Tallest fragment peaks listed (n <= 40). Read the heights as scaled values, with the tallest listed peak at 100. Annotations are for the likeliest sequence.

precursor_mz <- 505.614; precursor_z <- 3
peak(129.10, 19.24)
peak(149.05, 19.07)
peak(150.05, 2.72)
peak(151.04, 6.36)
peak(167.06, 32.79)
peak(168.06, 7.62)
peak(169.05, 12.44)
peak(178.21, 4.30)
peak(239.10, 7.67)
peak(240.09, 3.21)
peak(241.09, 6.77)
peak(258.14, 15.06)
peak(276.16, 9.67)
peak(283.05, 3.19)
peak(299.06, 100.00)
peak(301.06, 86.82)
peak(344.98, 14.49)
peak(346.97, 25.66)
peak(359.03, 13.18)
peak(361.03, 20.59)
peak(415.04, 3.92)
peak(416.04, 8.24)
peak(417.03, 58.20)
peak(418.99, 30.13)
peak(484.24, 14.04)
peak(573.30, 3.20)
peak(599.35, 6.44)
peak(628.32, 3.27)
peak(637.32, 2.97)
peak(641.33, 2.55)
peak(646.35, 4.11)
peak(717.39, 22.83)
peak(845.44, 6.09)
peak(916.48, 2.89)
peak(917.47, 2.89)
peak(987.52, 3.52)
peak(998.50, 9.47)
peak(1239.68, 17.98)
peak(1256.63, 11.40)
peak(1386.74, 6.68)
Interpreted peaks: 276.16: y2; 646.35: y5; 717.39: y6; 845.44: y7; 916.48: y8; 987.52: y9; 573.30: y11 2+; 637.32: y12 2+; 1386.74: y13; 599.35: b6; 1239.68: b12; 129.10: y1-H2O; 258.14: y2-H2O; 1256.63: y12-NH3; 628.32: y12-H2O 2+
Peptide: KLQSAAAQAVRDEK
Certainty: 0.99
Calculated monoisotopic mass: 1513.8213 Da | From protein: E3 SUMO-protein ligase RanBP2-like (LOC113492734, A0A7E5VD10) | Residues whose order the peaks leave open: S4-A5, V10-D12, E13-K14

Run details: The study covers Spodoptera frugiperda and Trichoplusia ni. For digestion, trypsin was used. Peaks come from MaxQuant's processed lists, in which most multiply charged fragments are given as 1+.